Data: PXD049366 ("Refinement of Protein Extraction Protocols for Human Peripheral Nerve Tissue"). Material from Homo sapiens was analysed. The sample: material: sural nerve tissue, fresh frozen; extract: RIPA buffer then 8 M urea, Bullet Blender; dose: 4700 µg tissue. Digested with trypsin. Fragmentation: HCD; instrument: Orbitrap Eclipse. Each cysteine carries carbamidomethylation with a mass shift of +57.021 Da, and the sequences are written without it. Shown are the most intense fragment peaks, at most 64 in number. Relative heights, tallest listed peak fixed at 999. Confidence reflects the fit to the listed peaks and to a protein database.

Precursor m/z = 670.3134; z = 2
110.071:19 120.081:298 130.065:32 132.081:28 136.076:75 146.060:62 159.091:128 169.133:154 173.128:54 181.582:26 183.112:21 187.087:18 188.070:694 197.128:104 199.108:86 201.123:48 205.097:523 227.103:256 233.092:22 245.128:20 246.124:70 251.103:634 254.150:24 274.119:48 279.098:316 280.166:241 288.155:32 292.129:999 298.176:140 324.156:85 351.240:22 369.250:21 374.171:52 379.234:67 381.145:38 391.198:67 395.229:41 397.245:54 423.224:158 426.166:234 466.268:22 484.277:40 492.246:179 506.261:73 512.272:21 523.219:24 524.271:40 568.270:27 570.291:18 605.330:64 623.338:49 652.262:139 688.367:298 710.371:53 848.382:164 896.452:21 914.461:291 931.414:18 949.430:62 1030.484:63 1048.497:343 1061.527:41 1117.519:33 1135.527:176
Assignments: 205.097 y(1) +W, 506.261 y(4) +TVT, 605.330 y(5) +V, 914.461 y(8) +PDP, 1061.527 y(9) +F, 279.098 b(2) +DY, 426.166 b(3) +F, 523.219 b(4) +P, 1135.527 b(10), 187.087 y(1)-H2O, 896.452 y(8)-H2O, 1117.519 b(10)-H2O, 251.103 a(2), 280.166 PVT-H2O internal, 298.176 PVT internal, 397.245 PVTV internal, 120.081 immonium F, 136.076 immonium Y, 159.091 immonium W
What it could be:
1. DYFPDPVTVTW	0.99
Calculated mass: 1338.6132 Da
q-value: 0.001
Observed mass: 1338.612 Da
Termini: one end was not made by the enzyme
Order not shown by the fragments: D1-Y2, D5-P6, T8-T10